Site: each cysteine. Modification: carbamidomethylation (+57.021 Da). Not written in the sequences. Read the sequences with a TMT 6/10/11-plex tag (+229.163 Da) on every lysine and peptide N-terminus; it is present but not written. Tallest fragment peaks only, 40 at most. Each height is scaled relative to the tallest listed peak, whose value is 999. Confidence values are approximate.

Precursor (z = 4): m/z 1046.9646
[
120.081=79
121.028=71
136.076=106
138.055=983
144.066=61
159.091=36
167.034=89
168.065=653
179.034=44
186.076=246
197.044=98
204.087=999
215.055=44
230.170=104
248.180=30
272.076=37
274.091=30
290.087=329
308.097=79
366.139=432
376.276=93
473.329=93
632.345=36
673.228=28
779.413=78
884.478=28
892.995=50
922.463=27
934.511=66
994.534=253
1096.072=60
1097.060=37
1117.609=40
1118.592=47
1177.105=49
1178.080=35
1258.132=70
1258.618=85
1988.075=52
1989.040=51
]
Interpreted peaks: no ion series assigned
Interpretation: unassigned
Measured neutral mass: 4183.829 Da

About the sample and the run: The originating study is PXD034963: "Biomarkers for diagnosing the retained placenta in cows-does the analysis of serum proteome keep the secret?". Organism of origin: Bos taurus. Sample details: material: serum; time: 12-24 h after calving; mixed groups: retained placenta and physiologic puerperium samples plus pooled internal standard. Digestion: trypsin. Note that the instrument was Q Exactive.